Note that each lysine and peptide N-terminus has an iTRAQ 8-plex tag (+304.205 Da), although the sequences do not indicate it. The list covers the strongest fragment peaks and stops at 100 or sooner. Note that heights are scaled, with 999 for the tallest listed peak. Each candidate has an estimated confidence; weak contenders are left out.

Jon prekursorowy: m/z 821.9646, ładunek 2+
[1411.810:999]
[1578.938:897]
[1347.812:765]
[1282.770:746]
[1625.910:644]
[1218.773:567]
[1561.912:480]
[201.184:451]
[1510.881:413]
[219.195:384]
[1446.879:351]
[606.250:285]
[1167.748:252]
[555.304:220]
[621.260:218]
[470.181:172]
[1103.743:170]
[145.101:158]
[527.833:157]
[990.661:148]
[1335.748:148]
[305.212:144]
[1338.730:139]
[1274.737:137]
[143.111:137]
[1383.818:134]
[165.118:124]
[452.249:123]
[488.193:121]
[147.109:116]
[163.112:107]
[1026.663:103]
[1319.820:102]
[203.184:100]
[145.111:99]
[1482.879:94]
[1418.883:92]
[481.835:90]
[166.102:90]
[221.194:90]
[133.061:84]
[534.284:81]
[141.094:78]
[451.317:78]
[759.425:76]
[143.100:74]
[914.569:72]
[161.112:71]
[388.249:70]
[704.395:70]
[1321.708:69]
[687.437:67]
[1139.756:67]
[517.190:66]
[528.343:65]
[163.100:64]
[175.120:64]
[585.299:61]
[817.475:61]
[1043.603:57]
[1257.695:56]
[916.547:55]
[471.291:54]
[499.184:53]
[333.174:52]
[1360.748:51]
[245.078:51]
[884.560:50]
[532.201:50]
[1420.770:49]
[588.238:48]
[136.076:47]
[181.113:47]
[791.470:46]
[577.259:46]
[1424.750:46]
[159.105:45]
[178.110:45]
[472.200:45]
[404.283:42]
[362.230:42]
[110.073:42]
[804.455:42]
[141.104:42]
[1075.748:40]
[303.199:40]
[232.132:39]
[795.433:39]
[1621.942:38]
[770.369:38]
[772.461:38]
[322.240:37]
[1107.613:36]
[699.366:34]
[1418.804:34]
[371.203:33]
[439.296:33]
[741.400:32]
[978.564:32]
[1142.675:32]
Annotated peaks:
- 133.061: y1 +N
- 232.132: y2 +V
- 452.249: b1 +M(+15.99)
- 884.560: b2 +K
- 527.833: b4++ +GL
- 1167.748: b5 +I
- 1282.770: b6 +D
- 1411.810: b7 +E
- 1510.881: b8 +V
- 990.661: b4-CH4SO
- 1103.743: b5-CH4SO
- 1218.773: b6-CH4SO
- 1347.812: b7-CH4SO
- 1446.879: b8-CH4SO
- 1139.756: a5
- 1383.818: a7
- 1482.879: a8
- 305.212: intact tag
Interpretation: M(+15.99)KGLIDEVN (confidence 0.99)
Mods: oxidation on M1
Chemical formula: C57[13C]14H123N17[15N]2O22S
Calculated mass: 1641.9221 Da
Error: -4.5 ppm
Matched intensity: 38%
Specificity: one end was not made by the enzyme
Order not fixed by the main ion series: G3-L4

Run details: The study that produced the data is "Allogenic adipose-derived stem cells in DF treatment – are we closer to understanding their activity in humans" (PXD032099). The sample was taken from Homo sapiens. Sample conditions: material: wound scraping; clinical group: neuropathic diabetic foot ulcer. The protein sample was treated with trypsin for digestion. The mass spectrometer used for acquisition was Q Exactive. Fragment peaks have been charge-reduced to 1+ wherever their charge could be determined.